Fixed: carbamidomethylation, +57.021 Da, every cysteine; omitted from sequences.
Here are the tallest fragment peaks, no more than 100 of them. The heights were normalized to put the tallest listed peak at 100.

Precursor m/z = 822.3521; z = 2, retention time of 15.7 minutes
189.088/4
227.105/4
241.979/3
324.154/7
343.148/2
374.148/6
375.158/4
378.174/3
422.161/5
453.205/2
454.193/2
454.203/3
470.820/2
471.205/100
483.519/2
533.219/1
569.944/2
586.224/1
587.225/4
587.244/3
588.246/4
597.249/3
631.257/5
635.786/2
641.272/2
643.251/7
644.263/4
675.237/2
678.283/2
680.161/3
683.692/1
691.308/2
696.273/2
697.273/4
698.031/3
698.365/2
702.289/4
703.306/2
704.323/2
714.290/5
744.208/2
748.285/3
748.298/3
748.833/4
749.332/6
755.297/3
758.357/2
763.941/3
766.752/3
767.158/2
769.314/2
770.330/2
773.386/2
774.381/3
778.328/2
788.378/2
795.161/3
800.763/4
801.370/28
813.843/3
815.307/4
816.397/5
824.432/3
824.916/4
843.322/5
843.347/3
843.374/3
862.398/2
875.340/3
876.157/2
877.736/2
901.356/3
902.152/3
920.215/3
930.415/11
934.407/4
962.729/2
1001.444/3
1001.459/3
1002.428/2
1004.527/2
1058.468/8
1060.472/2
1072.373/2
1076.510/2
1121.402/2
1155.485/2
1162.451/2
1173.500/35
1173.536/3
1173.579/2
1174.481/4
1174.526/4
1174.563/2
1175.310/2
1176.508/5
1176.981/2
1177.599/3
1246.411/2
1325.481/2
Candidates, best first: {"REESEAVEAGDPPEE": "99%"}
Calculated monoisotopic mass: 1642.6958 Da
Bond coverage: 8 of 14
Species: Homo sapiens
Precursor neutral mass: 1642.690 Da
Termini: one end was not made by the enzyme
Annotated peaks:
ion	m/z
y4+	471.205
y6+	643.251
y7+	714.290
y8+	843.347
b5+	631.257
b7+	801.370
b8+	930.415
b9+	1001.459
b10+	1058.468
b11+	1173.500
b11++	587.244
b12++	635.786
b14++	748.833
y4-H2O+	453.205
y7-H2O+	696.273
b11-H2O+	1155.485
p-NH3++	813.843
int. PPE	324.154
b14++ M+1	749.332

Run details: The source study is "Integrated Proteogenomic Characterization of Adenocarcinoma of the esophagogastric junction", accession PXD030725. Species: Homo sapiens. Sample details: material: esophagogastric junction tissue. Protease: trypsin. Measurements were performed with autoflex as the instrument.